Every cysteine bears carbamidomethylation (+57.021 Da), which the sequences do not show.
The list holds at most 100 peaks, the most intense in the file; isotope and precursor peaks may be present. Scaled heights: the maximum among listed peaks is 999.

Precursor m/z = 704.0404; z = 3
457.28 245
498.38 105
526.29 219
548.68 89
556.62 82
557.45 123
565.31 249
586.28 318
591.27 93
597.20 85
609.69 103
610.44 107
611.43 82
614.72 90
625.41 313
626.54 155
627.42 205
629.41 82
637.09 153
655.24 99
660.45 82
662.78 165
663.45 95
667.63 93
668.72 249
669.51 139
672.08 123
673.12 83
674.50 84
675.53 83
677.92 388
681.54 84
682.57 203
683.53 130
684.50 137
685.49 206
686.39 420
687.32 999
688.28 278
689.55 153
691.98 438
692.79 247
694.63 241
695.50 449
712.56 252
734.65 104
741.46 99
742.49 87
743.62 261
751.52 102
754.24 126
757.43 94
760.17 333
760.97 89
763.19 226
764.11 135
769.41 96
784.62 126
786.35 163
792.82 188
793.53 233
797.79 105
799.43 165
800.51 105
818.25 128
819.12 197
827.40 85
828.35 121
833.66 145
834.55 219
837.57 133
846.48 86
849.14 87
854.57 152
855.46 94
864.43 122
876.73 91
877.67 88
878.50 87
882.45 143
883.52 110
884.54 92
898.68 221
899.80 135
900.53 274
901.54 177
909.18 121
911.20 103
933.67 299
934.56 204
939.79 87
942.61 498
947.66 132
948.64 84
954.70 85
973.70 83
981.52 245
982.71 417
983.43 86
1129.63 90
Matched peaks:
- 457.28: y3+
- 526.29: b5+
- 565.31: y9++
- 586.28: y4+
- 625.41: b6+
- 626.54: b6+ isotope
- 687.32: y5+
- 688.28: y5+ isotope
- 712.56: b14++
- 743.62: y13++
- 763.19: b15++
- 786.35: y6+
- 882.45: b9+ or y7-H2O+
- 909.18: b17++
- 942.61: y17++
- 981.52: b10+
- 982.71: b18++
- 1129.63: y9+
Potential peptides:
1. ILEGIVGSIVTQNVTEYM[Oxidation]K (0.99)
Modifications: oxidation on M18
Elemental formula: C93H156N22O31S
Precursor mass error: -1.6 ppm
Explained intensity: 30%
Precursor neutral mass: 2109.099 Da
Order not fixed by the main ion series: E3-I5, G7-V10, T11-N13

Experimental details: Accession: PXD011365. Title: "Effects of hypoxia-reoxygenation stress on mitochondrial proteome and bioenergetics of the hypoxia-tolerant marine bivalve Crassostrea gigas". Species of origin: Magallana gigas. Sample conditions: material: gill mitochondria; extract: phosphoprotein-enriched mitochondrial proteins. For digestion, trypsin was used. The fragment scans are low resolution (about ±0.5 m/z).